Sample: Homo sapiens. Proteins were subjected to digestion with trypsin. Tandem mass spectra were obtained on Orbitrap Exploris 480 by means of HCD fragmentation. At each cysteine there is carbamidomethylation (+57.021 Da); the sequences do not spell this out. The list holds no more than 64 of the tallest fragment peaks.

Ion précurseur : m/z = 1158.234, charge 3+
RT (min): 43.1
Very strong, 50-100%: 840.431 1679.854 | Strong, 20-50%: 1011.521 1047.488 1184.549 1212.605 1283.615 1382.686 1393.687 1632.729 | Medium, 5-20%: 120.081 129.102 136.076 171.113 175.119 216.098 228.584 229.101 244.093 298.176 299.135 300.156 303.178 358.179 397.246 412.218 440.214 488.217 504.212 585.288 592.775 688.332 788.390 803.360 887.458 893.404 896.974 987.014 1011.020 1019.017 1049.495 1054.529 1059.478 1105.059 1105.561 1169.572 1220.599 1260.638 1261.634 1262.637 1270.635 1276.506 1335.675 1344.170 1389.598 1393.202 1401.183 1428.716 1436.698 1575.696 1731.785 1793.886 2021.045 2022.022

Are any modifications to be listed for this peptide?
Yes, modified as follows: oxidation on M5.

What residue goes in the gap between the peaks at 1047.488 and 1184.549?
The observed gap, 137.061, agrees with the residue mass of histidine (H), 137.059.

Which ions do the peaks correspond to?
y1 175.119; y2 303.178; y6 788.390; y7 887.458; y8 1047.488; y9 1184.549; y9^2+ 592.775; y10 1283.615; y11 1382.686; y14 1679.854; y14^2+ 840.431; y15^2+ 896.974; y17 2021.045; y17^2+ 1011.020; y18^2+ 1054.529; y19^2+ 1105.059; y21^2+ 1212.605; y23^2+ 1335.675; y25^2+ 1428.716; b2 171.113; b3 300.156; b5 504.212; b7 688.332; b8 803.360; b10 1049.495; b5-CH4SO 440.214; int SQ 216.098; int PM 229.101; int NE 244.093; int IPS 298.176; int PSIV 397.246; imm F 120.081; y17^2+ 13C 1011.521; y19^2+ 13C 1105.561

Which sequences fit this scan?
IGEGM(+15.99)LADFVSQTSPMIPSIVVHCVNEIEQR (very high)

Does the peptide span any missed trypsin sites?
No missed cleavages.